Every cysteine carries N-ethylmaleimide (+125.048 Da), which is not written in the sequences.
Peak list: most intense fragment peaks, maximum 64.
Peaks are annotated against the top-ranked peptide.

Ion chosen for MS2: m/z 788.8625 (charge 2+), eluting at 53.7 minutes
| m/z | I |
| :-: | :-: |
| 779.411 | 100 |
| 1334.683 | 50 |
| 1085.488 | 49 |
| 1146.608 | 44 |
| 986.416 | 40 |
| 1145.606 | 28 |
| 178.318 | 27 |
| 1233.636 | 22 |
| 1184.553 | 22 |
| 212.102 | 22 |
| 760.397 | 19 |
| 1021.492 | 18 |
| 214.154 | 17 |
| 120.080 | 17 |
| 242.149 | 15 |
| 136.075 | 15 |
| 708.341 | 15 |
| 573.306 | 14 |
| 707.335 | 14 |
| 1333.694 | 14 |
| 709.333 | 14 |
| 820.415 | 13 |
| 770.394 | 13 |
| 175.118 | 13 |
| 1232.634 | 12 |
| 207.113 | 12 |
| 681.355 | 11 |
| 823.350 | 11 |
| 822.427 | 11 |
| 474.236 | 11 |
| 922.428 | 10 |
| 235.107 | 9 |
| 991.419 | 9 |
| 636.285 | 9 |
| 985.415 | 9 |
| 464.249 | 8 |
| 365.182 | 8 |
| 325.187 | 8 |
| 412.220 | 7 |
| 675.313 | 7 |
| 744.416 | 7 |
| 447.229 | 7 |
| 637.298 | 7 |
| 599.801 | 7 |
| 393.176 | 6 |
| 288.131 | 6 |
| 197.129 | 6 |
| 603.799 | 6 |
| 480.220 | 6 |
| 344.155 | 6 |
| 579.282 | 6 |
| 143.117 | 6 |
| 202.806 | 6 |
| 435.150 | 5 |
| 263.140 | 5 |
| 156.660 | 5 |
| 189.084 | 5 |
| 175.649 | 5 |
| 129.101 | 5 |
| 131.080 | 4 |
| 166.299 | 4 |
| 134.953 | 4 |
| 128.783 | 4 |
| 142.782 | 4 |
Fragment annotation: 480.220 -> y4, 579.282 -> y5 +V, 823.350 -> y7 +ED, 986.416 -> y8 +Y, 1085.488 -> y9 +V, 1184.553 -> y10 +V, 393.176 -> b4, 129.101 -> y1-18, 1021.492 -> y9-64, 212.102 -> b3-18, 474.236 -> b5-18, 573.306 -> b6-18, 131.080 -> a2, 365.182 -> a4, 136.075 -> Y immonium
Best hit: GTAYVVYEDVM(ox)DAK
How sure: fairly high
Modified residues: oxidation on M11; Elemental formula: C69H105N15O25S; Calculated monoisotopic mass: 1575.7127 Da; Intensity explained: 26%; Backbone bonds with an ion: 6 of 13; Order not fixed by the main ion series: G1-Y4, E8-D9, M11-K14

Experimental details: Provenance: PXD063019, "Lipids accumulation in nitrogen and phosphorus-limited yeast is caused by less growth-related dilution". Organisms in this study: Yarrowia lipolytica and Rhodotorula toruloides. Conditions of this sample: strain: IFO0880; material: cells; method: label-free data-dependent acquisition, Orbitrap Fusion Lumos. The digesting enzyme was trypsin. Which fragmentation method? HCD.